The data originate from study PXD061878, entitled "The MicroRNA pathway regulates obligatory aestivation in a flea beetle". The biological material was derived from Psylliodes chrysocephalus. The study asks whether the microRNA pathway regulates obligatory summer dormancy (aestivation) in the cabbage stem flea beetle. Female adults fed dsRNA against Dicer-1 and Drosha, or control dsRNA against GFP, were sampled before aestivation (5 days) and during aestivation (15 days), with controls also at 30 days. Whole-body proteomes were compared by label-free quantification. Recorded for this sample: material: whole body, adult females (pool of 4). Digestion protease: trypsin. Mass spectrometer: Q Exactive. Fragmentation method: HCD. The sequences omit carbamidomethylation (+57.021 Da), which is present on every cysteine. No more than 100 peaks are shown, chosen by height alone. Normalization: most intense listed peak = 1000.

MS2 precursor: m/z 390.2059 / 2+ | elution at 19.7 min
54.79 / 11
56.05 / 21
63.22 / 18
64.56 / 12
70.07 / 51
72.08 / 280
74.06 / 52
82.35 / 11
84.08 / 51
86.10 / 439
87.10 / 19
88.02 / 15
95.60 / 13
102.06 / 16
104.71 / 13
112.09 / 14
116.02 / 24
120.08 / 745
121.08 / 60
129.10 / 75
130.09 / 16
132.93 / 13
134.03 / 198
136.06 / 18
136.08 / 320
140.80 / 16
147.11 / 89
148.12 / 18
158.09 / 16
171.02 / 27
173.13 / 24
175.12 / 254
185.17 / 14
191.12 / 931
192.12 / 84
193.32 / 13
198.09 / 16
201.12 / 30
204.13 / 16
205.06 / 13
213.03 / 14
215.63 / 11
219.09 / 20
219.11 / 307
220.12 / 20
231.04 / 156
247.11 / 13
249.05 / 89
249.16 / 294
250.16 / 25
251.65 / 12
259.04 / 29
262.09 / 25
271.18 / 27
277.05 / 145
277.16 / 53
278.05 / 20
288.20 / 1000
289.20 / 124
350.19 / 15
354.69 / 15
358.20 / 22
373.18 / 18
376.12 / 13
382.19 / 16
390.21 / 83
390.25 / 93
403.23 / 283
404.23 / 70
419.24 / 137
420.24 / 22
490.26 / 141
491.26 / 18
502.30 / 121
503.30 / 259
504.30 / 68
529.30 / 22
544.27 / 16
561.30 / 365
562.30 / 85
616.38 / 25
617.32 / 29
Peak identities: 86.10 = imm L/I | 87.10 = imm L/I M+1 | 112.09 = imm R-NH3 | 120.08 = imm F | 121.08 = imm F M+1 | 158.09 = y1-NH3 | 175.12 = y1 | 191.12 = a2 | 192.12 = a2 M+1 | 219.11 = b2 | 220.12 = b2 M+1 | 271.18 = y2-NH3 | 288.20 = y2 | 289.20 = y2 M+1 | 354.69 = y6 2+ | 390.21 = p 2+ | 403.23 = y3 | 404.23 = y3 M+1 | 490.26 = y4 | 491.26 = y4 M+1 | 544.27 = y5-NH3 | 561.30 = y5 | 562.30 = y5 M+1
Ranked matches:
1) AFASDIR, 0.99
Calculated mass: 778.3974 Da; Precursor mass error: -0.1 ppm; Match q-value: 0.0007; Organism: Psylliodes chrysocephalus